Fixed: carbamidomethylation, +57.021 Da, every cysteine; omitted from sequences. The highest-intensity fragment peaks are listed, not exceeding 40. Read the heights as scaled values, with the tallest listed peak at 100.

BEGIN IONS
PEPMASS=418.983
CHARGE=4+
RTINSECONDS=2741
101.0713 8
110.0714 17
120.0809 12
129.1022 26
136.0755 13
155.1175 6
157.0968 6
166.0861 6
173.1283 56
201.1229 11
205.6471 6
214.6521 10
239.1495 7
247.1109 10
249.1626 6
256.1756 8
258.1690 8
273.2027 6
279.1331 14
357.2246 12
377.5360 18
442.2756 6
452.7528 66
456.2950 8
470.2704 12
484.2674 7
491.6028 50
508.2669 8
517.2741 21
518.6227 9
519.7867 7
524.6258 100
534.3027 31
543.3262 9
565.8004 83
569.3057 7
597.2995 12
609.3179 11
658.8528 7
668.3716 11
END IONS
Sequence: TVRVSPEVRDVRPY
Estimated confidence: 0.99
Formula: C73H121N23O22 | Calculated mass: 1671.9057 Da | Bond coverage: 9 of 13 | Source protein: Leucine-rich repeat-containing protein 47 (LRRC47, Q8N1G4) | Protein positions: 322-335 | Protein's organism: Homo sapiens | Neutral mass: 1671.903 Da | Stretches of unproven order: V8-D10, V11-R12, P13-Y14
Peak identities: 136.0755 -> imm(Y), 173.1283 -> a2, 201.1229 -> b2, 256.1756 -> VR internal, 279.1331 -> y2, 357.2246 -> b3, 377.5360 -> y9^3, 442.2756 -> VRVS internal, 452.7528 -> y7^2, 456.2950 -> b4, 470.2704 -> VRDV internal, 491.6028 -> y12^3, 508.2669 -> y8-18^2, 517.2741 -> y8^2, 524.6258 -> y13^3, 534.3027 -> y4, 543.3262 -> b5, 565.8004 -> y9^2, 597.2995 -> PEVRD internal, 609.3179 -> y10^2, 658.8528 -> y11^2

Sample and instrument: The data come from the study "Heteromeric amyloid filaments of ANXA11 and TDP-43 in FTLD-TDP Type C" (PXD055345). The origin of the sample is Homo sapiens. Conditions of this sample: material: prefrontal cortex, sarkosyl-insoluble filament extract; clinical group: FTLD-TDP type C; extract: sarkosyl-insoluble, chymotrypsin digest; fraction: 3. For digestion, chymotrypsin was used. The instrument was Q Exactive Plus, and the fragmentation method was HCD.